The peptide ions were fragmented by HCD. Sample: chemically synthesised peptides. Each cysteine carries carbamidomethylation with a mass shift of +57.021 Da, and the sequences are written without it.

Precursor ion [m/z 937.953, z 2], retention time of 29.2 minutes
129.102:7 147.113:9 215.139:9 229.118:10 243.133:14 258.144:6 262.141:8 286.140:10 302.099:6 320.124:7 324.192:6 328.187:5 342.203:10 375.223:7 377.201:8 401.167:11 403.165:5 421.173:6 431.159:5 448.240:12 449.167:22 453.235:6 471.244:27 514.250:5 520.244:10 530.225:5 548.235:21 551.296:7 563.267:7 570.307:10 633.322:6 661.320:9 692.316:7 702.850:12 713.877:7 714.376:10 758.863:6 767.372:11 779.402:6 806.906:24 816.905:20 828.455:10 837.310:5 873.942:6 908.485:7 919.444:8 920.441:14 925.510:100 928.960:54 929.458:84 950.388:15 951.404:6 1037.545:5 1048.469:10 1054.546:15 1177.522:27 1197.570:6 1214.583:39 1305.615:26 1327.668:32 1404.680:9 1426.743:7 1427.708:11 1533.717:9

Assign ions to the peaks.
ion	m/z
y1 +K	147.11
y2 +D	262.14
y3 +L	375.22
y7	828.46
y8 +P	925.51
y9 +E	1054.55
y10 +C	1214.58
y11 +I	1327.67
y12 +V	1426.74
y12++	713.88
y14++ +GE	806.91
b3 +FDG	320.12
b4 +E	449.17
b5 +V	548.24
b6 +I	661.32
b8 +CE	950.39
y1-H2O	129.10
y6-NH3	714.38
y8-NH3	908.49
b4-H2O	431.16
b5-H2O	530.23
a4	421.17
a5	520.24
a6	633.32
EV internal	229.12
GEV internal	286.14
DGE internal	302.10
DGEV internal	401.17
ICE internal	403.17
PPNNK internal	551.30

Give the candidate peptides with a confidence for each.
1. FDGEVICEPPNNKLDK (0.99)
Probably mixed in: EIVEVKEENIEDATEK (2+, m/z 937.96): b2 243.13, b3 342.20, y3 377.20, y4 448.24, b4 471.24, y5 563.27, y10 1177.52, y11 1305.62, y12 1404.68